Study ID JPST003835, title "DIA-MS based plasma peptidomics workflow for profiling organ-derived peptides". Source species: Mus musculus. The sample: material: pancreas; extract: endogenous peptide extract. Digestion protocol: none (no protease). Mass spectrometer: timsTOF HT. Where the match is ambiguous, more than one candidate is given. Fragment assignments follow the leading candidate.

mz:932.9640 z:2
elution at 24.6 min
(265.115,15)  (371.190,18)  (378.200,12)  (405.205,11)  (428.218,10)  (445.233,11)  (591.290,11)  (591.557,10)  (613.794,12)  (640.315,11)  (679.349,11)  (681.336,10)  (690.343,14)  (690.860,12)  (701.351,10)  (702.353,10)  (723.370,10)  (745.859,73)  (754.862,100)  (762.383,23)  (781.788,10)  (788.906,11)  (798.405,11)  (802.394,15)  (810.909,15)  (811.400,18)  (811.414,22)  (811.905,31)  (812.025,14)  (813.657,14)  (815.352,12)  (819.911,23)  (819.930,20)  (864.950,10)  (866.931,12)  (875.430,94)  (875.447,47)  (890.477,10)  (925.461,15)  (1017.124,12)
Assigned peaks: 265.115: b2 +TY; 378.200: b3 +L; 762.383: b6 +QQQ; 690.343: b11²⁺; 754.862: b12²⁺ +E; 811.400: b13²⁺ +L; 875.430: b14²⁺ +Q; 798.405: y7-H2O; 681.336: b11-H2O²⁺; 745.859: b12-H2O²⁺; 802.394: b13-H2O²⁺; 866.931: b14-NH3²⁺; 371.190: int(ELQ); 811.905: b13²⁺ 13C
Sequence: TYLQQQMRQTTELQP, probability 0.99
Mods: none | Molecular formula: C79H129N23O27S | Share of listed intensity explained: 55% | Bonds covered: 7 of 14 | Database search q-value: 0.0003 | Protein's organism: Mus musculus | Observed mass: 1863.913 Da | Residues the ladder does not order: T1-Y2, M7-T11